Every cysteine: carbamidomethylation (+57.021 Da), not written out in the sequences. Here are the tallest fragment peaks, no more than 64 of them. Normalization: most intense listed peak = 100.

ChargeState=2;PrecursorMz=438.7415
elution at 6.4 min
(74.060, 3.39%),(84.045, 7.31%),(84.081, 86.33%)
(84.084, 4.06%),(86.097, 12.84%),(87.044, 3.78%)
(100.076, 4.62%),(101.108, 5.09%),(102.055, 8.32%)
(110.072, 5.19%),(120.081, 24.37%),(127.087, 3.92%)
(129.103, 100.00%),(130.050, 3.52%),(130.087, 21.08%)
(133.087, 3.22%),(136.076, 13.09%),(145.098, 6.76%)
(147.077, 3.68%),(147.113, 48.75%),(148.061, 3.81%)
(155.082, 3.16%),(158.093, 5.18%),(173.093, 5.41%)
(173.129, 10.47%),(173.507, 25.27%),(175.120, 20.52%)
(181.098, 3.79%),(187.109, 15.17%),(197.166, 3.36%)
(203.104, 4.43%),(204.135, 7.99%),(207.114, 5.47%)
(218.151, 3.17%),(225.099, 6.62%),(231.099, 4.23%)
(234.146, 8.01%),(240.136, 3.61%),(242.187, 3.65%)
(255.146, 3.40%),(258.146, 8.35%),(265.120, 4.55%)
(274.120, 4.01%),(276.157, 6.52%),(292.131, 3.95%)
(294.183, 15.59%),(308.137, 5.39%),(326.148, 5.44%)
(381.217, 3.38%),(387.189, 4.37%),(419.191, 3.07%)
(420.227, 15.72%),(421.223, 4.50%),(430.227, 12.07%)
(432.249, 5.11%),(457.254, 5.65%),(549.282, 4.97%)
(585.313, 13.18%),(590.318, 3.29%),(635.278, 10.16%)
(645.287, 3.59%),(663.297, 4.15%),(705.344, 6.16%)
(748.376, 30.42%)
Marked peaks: imm(T) (74.060); imm(E-H2O) (84.045); imm(K-NH3) (84.081); imm(L/I) (86.097); a1 (101.108); imm(E) (102.055); y1-H2O (129.103); y1-NH3 (130.087); y1 (147.113); b2 (242.187); y2-H2O (258.146); y2 (276.157); y3-H2O (387.189); parent-NH3^2 (430.227); y6 (748.376)
Putative peptide: KLTEEEK (80%); or KYQANPR (5%)
The fragments do not clearly separate these candidates.

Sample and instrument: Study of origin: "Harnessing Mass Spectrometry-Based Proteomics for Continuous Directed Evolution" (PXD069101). Material from Saccharomyces cerevisiae was analysed. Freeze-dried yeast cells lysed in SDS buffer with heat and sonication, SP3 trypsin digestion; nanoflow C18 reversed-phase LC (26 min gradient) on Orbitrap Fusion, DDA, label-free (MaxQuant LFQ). Digestion protease: trypsin. The fragmentation method was HCD.